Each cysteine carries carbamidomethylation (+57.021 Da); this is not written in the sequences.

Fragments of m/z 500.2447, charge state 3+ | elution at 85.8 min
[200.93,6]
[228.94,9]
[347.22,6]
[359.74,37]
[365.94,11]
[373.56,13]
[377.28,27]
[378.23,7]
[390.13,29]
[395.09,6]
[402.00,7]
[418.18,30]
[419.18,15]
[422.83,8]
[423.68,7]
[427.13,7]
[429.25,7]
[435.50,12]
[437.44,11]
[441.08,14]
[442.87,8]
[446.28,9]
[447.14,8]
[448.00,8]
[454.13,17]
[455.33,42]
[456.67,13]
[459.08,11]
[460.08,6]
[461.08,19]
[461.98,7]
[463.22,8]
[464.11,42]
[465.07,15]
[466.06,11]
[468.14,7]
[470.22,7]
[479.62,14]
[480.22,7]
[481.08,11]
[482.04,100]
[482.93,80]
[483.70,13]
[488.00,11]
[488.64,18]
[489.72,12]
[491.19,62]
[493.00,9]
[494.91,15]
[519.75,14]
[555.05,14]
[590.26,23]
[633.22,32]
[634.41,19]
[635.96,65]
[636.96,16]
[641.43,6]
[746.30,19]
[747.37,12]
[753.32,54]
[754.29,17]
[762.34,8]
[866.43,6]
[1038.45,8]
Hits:
#1 DIFQEIYEAGWK (99%)
Modified residues: none
Chemical formula: C71H99N15O21
Intensity explained: 34%
Backbone bonds with an ion: 6 of 11
Neutral mass: 1497.712 Da
Assignments:
ion	m/z
y3	390.13
y4	461.08
y5	590.26
y6	753.32
y6^2	377.28
y7	866.43
y10^2	635.96
b2	228.94
b5	633.22
b6	746.30
b6^2	373.56
b7^2	455.33
b8	1038.45
b8^2	519.75
b7-H2O^2	446.28
y4 isotope	461.98
y6 isotope	754.29

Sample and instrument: Protease for the digest: trypsin. Precursor fragmentation: CID. Fragments were measured at unit resolution, so match them within 0.5 m/z.